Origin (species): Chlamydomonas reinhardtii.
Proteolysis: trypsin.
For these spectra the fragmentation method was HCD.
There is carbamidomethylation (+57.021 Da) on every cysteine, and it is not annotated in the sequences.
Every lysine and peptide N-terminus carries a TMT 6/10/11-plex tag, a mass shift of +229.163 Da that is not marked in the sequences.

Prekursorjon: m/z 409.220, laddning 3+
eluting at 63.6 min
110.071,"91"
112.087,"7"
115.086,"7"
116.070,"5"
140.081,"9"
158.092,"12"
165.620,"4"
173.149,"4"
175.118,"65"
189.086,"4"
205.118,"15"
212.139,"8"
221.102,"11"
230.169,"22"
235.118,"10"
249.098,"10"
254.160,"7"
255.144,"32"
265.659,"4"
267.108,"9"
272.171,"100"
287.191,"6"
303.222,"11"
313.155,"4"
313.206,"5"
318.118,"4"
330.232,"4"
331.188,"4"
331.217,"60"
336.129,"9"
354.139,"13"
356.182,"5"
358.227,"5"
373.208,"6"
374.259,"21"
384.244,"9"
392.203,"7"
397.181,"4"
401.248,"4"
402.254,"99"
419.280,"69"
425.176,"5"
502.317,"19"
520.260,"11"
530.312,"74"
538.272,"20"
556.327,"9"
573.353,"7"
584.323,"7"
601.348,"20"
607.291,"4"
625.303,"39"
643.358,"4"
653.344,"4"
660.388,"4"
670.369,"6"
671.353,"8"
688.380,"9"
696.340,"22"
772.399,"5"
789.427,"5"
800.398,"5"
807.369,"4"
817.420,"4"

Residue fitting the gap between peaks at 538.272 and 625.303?
The step is 87.031; serine (S) has residue mass 87.032 and matches it.

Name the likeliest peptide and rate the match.
TAQASEHPR (99%)

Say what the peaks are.
  175.118 y1
  272.171 y2
  205.118 y3(2+)
  538.272 y4
  625.303 y5
  313.155 y5(2+)
  696.340 y6
  331.217 b1
  402.254 b2
  530.312 b3
  601.348 b4
  688.380 b5
  817.420 b6
  158.092 y1-NH3
  254.160 y2-H2O
  255.144 y2-NH3
  392.203 y3-NH3
  520.260 y4-H2O
  607.291 y5-H2O
  807.369 y7-NH3
  384.244 b2-H2O
  584.323 b4-NH3
  670.369 b5-H2O
  671.353 b5-NH3
  800.398 b6-NH3
  303.222 a1
  374.259 a2
  502.317 a3
  573.353 a4
  660.388 a5
  789.427 a6
  235.118 int. HP
  249.098 int. EH-H2O
  267.108 int. EH
  336.129 int. SEH-H2O
  354.139 int. SEH
  425.176 int. ASEH
  110.071 imm. H
  112.087 imm. R-NH3
  230.169 tag ion

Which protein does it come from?
Uncharacterized protein (CHLRE_09g390949v5, A8J199), residues 139 to 147.